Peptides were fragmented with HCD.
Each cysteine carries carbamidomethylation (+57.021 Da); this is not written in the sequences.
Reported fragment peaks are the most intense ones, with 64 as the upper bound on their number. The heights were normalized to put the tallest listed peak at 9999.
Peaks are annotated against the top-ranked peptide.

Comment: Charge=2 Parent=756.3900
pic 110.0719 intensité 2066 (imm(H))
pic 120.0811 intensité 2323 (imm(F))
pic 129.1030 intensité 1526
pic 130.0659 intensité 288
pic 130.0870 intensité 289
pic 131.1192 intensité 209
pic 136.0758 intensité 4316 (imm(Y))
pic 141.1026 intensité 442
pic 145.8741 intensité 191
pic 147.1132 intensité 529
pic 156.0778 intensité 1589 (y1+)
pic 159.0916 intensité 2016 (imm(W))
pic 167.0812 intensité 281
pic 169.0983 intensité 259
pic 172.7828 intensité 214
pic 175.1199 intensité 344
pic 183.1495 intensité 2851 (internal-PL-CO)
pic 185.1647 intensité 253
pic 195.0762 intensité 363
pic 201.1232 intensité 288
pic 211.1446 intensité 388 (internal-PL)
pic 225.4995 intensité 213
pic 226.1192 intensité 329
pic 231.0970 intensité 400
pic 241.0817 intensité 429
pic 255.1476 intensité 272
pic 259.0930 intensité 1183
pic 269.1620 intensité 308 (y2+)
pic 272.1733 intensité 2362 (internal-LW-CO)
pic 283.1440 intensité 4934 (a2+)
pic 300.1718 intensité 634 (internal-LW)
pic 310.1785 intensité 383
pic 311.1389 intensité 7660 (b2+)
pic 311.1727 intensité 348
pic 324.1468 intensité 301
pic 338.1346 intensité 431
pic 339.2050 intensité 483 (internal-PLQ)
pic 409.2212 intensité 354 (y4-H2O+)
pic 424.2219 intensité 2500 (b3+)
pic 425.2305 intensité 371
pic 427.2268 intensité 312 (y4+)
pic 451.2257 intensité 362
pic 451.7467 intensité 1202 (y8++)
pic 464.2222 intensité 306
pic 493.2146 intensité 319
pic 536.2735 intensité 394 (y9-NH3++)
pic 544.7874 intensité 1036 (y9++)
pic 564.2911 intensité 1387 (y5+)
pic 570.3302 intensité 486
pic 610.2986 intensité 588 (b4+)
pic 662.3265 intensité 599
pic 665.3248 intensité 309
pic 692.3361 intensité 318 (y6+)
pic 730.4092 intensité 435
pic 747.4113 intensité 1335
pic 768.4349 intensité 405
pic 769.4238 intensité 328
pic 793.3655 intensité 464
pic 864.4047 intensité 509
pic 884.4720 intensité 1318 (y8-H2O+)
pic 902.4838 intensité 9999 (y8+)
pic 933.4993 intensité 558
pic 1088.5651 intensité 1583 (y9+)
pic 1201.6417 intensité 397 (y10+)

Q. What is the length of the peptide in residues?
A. Number of residues: 12.

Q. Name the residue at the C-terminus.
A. That is histidine (H).

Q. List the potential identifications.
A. YFLWPLQHGTLH (prob. 0.99)

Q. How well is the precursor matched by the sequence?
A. With a calculated m/z of 756.3933, the error comes to -4.4 ppm.

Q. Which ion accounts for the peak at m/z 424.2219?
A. m/z 424.2219 = b3+; the first 3 residues (YFL), charge 1+.

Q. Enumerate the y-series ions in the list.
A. y1, y2, y4, y5, y6, y8, y9 and y10.

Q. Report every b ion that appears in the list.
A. b2, b3 and b4.